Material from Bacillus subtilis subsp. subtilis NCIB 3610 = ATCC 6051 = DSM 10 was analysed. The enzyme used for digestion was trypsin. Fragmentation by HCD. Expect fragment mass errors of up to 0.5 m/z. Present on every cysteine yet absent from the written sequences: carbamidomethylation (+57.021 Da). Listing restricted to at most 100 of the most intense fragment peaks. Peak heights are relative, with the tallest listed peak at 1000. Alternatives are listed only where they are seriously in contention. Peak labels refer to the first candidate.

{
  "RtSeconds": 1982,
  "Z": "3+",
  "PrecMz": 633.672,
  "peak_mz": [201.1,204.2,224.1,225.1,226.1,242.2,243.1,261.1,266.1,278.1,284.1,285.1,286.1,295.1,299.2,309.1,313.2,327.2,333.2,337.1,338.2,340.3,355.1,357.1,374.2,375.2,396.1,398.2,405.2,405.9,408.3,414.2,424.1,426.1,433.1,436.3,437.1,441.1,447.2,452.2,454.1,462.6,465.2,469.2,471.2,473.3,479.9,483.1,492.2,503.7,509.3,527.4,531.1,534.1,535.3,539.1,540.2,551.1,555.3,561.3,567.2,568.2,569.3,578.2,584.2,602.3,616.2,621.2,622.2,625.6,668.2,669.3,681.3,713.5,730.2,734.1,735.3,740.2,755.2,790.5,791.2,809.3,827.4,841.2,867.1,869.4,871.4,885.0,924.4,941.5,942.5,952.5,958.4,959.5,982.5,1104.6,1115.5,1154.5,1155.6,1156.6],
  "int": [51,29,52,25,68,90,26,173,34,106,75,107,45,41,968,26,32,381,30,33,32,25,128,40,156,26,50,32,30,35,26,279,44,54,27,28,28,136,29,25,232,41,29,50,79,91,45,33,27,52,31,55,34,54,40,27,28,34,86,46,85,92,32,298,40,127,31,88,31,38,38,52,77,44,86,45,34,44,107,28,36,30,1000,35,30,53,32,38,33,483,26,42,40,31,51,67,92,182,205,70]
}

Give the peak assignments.
201.1 [b2], 333.2 [y2], 355.1 [b4-H2O], 447.2 [y3], 531.1 [b6], 567.2 [y16 3+], 578.2 [y10 2+], 621.2 [y5], 622.2 [y5 isotope], 871.4 [y7], 941.5 [b10], 942.5 [b10 isotope], 958.4 [y8], 959.5 [y8 isotope], 1154.5 [y10]

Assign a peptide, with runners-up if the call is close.
ISTAGTTIPVSHISSNWK (secure)